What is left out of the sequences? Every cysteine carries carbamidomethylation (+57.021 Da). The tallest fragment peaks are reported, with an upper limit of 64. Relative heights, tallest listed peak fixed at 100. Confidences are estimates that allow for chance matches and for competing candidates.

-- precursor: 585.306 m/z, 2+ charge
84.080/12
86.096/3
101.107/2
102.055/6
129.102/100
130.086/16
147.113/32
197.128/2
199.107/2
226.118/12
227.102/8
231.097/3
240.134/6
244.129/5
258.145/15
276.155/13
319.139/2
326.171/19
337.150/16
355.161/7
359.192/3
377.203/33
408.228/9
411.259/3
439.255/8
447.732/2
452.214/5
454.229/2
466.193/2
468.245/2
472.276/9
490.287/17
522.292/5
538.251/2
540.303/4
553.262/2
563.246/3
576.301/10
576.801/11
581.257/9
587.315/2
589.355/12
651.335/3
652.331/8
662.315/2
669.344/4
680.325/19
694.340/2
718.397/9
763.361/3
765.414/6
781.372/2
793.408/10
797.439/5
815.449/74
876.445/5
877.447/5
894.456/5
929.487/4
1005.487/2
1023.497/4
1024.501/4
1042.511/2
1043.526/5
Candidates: {"KDCFKLTEK at M+1": "90%"}
Modifications: only the fixed ones | Calculated mass: 1167.5958 Da | Intensity explained: 46% | Order taken from the database: K1-D2, C3-K5
Identified fragments:
84.080: immonium K-NH3
86.096: immonium L/I
101.107: a1+
102.055: immonium E
129.102: y1-H2O+
130.086: y1-NH3+
147.113: y1+
226.118: b2-H2O+
227.102: b2-NH3+
244.129: b2+
258.145: y2-H2O+
276.155: y2+
359.192: y3-H2O+
377.203: y3+
472.276: y4-H2O+
490.287: y4+

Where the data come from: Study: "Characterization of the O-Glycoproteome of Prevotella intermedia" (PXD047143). The sample originates from Prevotella intermedia ATCC 25611 = DSM 20706. Conditions of this sample: strain: ATCC 25611. Digested with trypsin. Instrument for these spectra: Orbitrap Fusion Lumos.